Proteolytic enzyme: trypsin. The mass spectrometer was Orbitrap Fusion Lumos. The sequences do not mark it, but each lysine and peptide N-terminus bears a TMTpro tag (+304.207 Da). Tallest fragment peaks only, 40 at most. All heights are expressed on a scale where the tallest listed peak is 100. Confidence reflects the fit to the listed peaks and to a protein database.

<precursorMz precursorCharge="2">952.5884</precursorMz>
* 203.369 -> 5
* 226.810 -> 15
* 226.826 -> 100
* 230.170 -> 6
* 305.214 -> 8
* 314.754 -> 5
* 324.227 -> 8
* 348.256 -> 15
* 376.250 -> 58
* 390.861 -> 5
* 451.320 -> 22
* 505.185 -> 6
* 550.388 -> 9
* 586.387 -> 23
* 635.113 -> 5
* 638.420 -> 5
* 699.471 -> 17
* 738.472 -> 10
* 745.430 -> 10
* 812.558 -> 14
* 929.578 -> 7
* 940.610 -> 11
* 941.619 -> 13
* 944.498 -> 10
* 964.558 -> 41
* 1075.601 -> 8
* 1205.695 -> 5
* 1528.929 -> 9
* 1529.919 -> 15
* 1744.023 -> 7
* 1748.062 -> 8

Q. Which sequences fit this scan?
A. APLLLQPETSVK (secure)

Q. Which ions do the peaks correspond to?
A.
305.214	tag ion
324.227	PLL internal
348.256	a1
376.250	b1
451.320	y1
550.388	y2
586.387	b3
699.471	b4
738.472	y4
812.558	b5
940.610	b6
964.558	y6
1075.601	y7-NH3
1205.695	y8
1528.929	y11